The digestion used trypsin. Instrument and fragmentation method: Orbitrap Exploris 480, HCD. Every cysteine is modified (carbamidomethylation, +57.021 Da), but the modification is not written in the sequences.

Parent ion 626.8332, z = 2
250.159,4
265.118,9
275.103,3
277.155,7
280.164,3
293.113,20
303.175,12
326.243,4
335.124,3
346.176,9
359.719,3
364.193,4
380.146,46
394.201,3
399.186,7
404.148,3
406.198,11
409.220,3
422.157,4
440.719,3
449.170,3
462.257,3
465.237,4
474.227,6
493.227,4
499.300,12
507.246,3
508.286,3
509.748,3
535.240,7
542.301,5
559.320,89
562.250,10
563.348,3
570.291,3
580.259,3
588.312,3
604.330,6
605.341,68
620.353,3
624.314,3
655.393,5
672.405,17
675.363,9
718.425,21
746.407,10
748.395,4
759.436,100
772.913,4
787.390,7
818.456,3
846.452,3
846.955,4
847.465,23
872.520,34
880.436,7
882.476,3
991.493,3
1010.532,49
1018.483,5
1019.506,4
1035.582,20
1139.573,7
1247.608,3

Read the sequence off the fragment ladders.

Precursor m/z = 626.8332, charge = 2+, neutral mass = 1251.652 Da.

y ladder (C-terminus first), start = water + proton (19.018):
y? 409.220: +390.202 = an open gap
y? 508.286: +99.066 = V
y? 605.341: +97.055 = P
y? 718.425: +113.084 = L/I
y? 847.465: +129.040 = E
y? 1010.532: +163.067 = Y
y? 1139.573: +129.041 = E
Step from the last y ion to MH+: 113.09 = L/I

Starting from a proton (1.007), the b series reads from the N-terminus:
b? 406.198: +405.191 = an open gap
b? 535.240: +129.042 = E

Sequence with mass gaps: LEYELPV[gap 390.202]. L is written for L/I.

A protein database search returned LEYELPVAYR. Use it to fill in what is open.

Gap 390.202 -> AYR (390.202)
Peptide mass: 1251.650 Da (calculated).

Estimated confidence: secure
Identified fragments: {"y5^2": 303.175, "y6^2": 359.719, "internal EYE-H2O": 404.148, "b3": 406.198, "y3": 409.220, "internal EYE": 422.157, "a4": 507.246, "y4": 508.286, "b4": 535.240, "y9^2": 570.291, "y5-NH3": 588.312, "y5": 605.341, "y6": 718.425, "y7": 847.465, "y8": 1010.532, "y9": 1139.573}